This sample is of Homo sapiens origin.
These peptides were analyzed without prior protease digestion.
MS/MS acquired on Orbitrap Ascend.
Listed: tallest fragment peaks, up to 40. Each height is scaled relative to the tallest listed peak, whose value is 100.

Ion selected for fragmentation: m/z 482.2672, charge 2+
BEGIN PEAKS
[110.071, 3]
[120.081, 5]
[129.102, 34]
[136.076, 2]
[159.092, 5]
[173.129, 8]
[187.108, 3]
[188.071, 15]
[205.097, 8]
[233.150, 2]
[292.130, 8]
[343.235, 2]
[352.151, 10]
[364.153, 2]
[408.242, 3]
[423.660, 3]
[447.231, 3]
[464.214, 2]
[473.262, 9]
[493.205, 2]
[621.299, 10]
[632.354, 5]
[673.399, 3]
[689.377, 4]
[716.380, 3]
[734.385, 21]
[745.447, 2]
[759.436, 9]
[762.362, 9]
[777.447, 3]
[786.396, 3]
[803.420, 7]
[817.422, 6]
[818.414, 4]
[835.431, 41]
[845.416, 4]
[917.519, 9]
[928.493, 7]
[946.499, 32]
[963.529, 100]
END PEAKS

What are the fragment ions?
y1+ = 205.097; y2+ = 292.130; y4+ = 493.205; y5+ = 621.299; y6+ = 734.385; y7+ = 835.431; b3+ = 343.235; b7+ = 759.436; y6-H2O+ = 716.380; y7-H2O+ = 817.422; parent-H2O++ = 473.262; parent+ = 963.529; W immonium = 159.092

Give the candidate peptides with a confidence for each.
KTLKSNSW (0.99)

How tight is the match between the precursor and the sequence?
theoretical_mz=482.2665; error=+1.4 ppm.

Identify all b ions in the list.
b3 and b7.

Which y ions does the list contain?
y1, y2, y4, y5, y6 and y7.

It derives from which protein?
Macrophage metalloelastase (MMP12, P39900), residues 460 to 467.